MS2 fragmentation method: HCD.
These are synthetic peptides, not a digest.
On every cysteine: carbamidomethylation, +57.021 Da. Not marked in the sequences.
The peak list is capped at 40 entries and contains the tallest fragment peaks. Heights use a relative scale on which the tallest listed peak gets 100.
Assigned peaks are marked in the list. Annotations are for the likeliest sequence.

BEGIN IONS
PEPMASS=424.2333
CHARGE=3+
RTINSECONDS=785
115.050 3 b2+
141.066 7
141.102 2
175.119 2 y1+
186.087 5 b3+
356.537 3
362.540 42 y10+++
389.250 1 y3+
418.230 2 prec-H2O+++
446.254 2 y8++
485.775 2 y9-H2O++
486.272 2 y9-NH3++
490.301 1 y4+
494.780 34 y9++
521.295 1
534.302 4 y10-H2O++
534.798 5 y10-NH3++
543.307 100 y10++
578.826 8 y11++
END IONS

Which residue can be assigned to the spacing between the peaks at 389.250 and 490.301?
The distance between the peaks is 101.051, which fits the residue mass of threonine (T), 101.048.

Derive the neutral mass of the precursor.
1269.678 Da [(m/z − 1.00728) × 3].

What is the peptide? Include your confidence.
GGAPPRSGTTTIR
How sure: almost certain